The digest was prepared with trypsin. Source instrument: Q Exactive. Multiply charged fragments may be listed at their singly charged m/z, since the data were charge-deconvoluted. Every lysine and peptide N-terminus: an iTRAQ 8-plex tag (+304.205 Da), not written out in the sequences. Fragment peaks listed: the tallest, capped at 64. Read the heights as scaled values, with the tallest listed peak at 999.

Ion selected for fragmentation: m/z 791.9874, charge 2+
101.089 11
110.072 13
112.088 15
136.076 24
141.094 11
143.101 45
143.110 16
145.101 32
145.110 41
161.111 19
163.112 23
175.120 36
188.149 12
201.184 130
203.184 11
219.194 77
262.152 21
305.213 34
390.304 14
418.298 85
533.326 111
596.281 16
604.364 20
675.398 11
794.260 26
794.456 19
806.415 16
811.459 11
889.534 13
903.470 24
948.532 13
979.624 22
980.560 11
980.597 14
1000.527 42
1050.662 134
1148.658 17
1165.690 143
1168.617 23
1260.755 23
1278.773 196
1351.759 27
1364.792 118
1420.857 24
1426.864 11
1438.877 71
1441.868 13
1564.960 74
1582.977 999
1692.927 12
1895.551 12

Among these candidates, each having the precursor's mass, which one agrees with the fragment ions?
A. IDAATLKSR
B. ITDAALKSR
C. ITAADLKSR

Option A.

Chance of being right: 99%
Assigned peaks:
1582.977 → prec
1165.690 → y8
1050.662 → y7
533.326 → b2
418.298 → b1
175.120 → y1
305.213 → tag ion
979.624 → y6
262.152 → y2
604.364 → b3
1148.658 → y8-NH3
112.088 → imm R-NH3
390.304 → a1
889.534 → b6
675.398 → b4